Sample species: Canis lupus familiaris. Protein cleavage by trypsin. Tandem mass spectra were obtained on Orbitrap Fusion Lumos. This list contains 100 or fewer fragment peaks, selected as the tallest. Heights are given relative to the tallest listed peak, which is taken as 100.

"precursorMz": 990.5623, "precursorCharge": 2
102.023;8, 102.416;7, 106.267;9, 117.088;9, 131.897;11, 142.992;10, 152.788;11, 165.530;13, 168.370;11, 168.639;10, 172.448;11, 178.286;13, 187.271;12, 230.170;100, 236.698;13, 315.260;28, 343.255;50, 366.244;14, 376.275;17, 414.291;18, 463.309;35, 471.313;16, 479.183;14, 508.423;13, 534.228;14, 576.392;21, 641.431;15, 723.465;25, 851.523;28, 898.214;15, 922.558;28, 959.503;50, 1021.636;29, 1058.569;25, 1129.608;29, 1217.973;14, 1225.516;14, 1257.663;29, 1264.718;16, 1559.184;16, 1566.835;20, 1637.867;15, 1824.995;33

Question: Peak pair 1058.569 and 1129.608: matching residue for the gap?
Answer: The gap equals 71.039 and corresponds to alanine (A), which has a residue mass of 71.037.

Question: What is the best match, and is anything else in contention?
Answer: [TMT6plex]-IAGGTSNEVAQFLSK[TMT6plex], very high, 99%

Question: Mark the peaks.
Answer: 230.170 is intact tag, 315.260 is a1, 343.255 is b1, 376.275 is y1, 414.291 is b2, 463.309 is y2, 471.313 is b3, 576.392 is y3, 723.465 is y4, 851.523 is y5, 922.558 is y6, 959.503 is b8, 1021.636 is y7, 1058.569 is b9, 1129.608 is b10, 1257.663 is b11, 1264.718 is y9, 1566.835 is y13, 1637.867 is y14